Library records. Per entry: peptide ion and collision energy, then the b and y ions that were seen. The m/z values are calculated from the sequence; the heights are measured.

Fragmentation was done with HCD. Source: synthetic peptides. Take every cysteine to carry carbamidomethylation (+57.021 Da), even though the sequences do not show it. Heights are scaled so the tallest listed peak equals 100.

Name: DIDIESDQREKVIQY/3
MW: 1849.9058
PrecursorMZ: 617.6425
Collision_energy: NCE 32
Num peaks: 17
182.081 56 y1
229.118 93 b2
310.140 38 y2
344.145 58 b3
423.224 12 y3
522.292 2 y4
532.298 21 y8++
633.328 17 y10++
650.387 3 y5
697.849 42 y11++
754.391 24 y12++
811.905 100 y13++
935.531 3 y7
1063.589 6 y8
1178.616 3 y9
1265.648 4 y10
1394.691 4 y11

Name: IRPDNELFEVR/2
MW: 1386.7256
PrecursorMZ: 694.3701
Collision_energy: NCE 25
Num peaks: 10
175.119 30 y1
270.192 43 b2
274.187 100 y2
482.272 52 b4
559.777 30 y9++
663.382 11 y5
838.442 9 b7
906.468 52 y7
1114.553 94 b9
1118.548 90 y9

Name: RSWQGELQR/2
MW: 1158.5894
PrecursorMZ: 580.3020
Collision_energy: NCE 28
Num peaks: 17
175.119 100 y1
244.140 8 b2
303.178 7 y2
372.675 6 b6++
416.262 52 y3
429.217 5 b7++
430.220 10 b3
545.304 3 y4
558.278 37 b4
602.326 24 y5
615.300 14 b5
730.384 11 y6
744.342 96 b6
857.426 53 b7
916.464 24 y7
985.485 80 b8
1003.496 72 y8

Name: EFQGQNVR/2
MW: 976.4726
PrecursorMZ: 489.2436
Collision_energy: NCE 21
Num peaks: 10
175.119 16 y1
274.187 10 y2
277.118 8 b2
351.188 44 y6++
388.230 38 y3
405.177 8 b3
424.722 11 y7++
516.289 13 y4
573.310 100 y5
701.369 33 y6

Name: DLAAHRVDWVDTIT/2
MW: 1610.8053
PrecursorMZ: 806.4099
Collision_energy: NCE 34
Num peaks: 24
120.066 5 y1
229.118 49 b2
233.150 12 y2
300.155 34 b3
371.193 7 b4
382.214 3 b7++
439.728 67 b8++
508.251 12 b5
532.767 57 b9++
582.301 33 b10++
639.815 100 b11++
664.353 14 b6
690.339 26 b12++
746.881 3 b13++
763.421 12 b7
878.448 60 b8
1064.527 25 b9
1104.568 4 y9
1163.596 17 b10
1241.627 6 y10
1278.623 39 b11
1312.664 2 y11
1379.670 12 b12
1383.702 3 y12

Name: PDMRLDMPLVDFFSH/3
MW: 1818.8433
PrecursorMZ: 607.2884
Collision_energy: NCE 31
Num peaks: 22
156.077 64 y1
213.087 6 b2
243.109 47 y2
269.126 2 y4++
364.673 55 b6++
390.177 20 y3
430.194 33 b7++
478.720 73 b8++
481.243 26 y8++
535.262 17 b9++
537.246 24 y4
584.796 4 b10++
642.310 7 b11++
652.273 64 y5
728.340 43 b6
751.341 66 y6
804.389 5 y13++
859.380 100 b7
861.903 11 y14++
864.425 19 y7
961.478 14 y8
1069.517 22 b9

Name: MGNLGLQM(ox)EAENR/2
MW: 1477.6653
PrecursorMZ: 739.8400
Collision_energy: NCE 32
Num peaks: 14
175.119 18 y1
189.069 13 b2
289.162 20 y2
303.112 92 b3
416.196 9 b4
418.204 14 y3
489.242 19 y4
588.788 11 y10++
618.284 20 y5
765.320 41 y6
893.378 48 y7
1006.462 40 y8
1063.484 100 y9
1176.568 16 y10

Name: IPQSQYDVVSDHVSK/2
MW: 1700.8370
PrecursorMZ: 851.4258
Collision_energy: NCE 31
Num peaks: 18
211.144 10 b2
234.145 11 y2
333.213 12 y3
470.272 26 y4
672.331 24 y6
685.323 9 b12++
717.357 6 b6
734.857 8 b13++
771.400 22 y7
794.884 100 y14++
832.384 6 b7
870.468 13 y8
931.452 11 b8
985.495 24 y9
1148.558 26 y10
1232.579 11 b11
1363.649 41 y12
1491.707 7 y13

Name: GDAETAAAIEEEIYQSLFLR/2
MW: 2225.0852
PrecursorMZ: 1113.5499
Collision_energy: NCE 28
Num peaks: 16
175.119 13 y1
288.203 14 y2
373.135 12 b4
435.271 24 y3
545.220 12 b6
548.355 10 y4
616.257 12 b7
635.388 30 y5
687.294 17 b8
763.446 22 y6
800.378 47 b9
926.509 35 y7
1039.594 8 y8
1297.679 10 y10
1300.590 7 b13
1426.721 100 y11

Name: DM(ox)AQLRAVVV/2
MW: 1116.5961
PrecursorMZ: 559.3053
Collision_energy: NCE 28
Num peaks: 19
118.086 18 y1
217.155 70 y2
263.070 39 b2
316.223 1 y3
334.107 13 b3
366.179 20 b6++
401.697 88 b7++
451.232 61 b8++
462.165 8 b4
500.766 23 b9++
543.361 13 y5
575.249 4 b5
656.445 17 y6
731.350 8 b6
784.504 17 y7
802.388 33 b7
855.541 46 y8
901.456 100 b8
1000.524 22 b9

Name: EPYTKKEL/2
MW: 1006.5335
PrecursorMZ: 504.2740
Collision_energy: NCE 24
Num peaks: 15
132.102 11 y1
227.103 6 b2
261.145 6 y2
309.695 1 y5++
374.205 3 b6++
389.239 20 y3
391.226 43 y6++
438.727 84 b7++
439.753 100 y7++
491.214 2 b4
517.334 19 y4
618.382 23 y5
747.404 4 b6
781.445 23 y6
876.446 18 b7

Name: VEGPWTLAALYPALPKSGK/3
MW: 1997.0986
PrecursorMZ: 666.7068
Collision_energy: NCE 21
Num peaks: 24
147.113 2 y1
229.118 47 b2
286.140 9 b3
399.248 29 y8++
480.779 8 y9++
516.314 8 y5
537.321 1 y10++
572.840 6 y11++
608.358 9 y12++
664.900 9 y13++
700.435 3 y7
715.424 11 y14++
783.404 2 b7
797.488 36 y8
808.464 5 y15++
854.477 5 b16++
856.990 11 y16++
885.501 100 y17++
925.478 8 b9
950.022 13 y18++
960.551 7 y9
1038.562 11 b10
1073.635 2 y10
1201.625 3 b11

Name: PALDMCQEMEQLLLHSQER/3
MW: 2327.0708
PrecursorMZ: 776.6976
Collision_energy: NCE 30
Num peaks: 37
169.097 87 b2
175.119 16 y1
282.181 24 b3
304.162 2 y2
328.659 20 y5++
385.201 6 y6++
397.208 45 b4
432.220 10 y3
441.743 10 y7++
498.285 6 y8++
519.252 65 y4
528.249 12 b5
562.315 6 y9++
626.836 2 y10++
656.311 100 y5
688.279 9 b6
692.356 10 y11++
756.877 13 y12++
769.395 82 y6
816.338 7 b7
820.907 13 y13++
882.479 61 y7
900.922 36 y14++
945.380 24 b8
966.442 35 y15++
995.563 32 y8
1023.956 47 y16++
1076.421 15 b9
1080.498 48 y17++
1116.016 26 y18++
1123.622 18 y9
1205.464 10 b10
1252.664 14 y10
1333.522 9 b11
1383.705 9 y11
1446.606 3 b12
1512.748 7 y12

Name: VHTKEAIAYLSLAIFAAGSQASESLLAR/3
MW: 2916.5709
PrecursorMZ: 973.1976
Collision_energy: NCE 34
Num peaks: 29
175.119 73 y1
237.135 17 b2
246.156 18 y2
338.182 14 b3
359.240 11 y3
472.324 7 y4
507.274 9 b9++
559.356 14 y5
563.816 17 b10++
595.320 12 b5
607.332 39 b11++
663.874 17 b12++
666.357 11 b6
699.393 49 b13++
775.431 38 y7
779.441 11 b7
846.468 52 y8
850.478 27 b8
974.527 52 y9
1013.541 18 b9
1061.559 43 y10
1118.580 100 y11
1189.617 64 y12
1213.658 24 b11
1226.658 11 y24++
1260.654 43 y13
1397.779 14 b13
1407.723 43 y14
1520.807 14 y15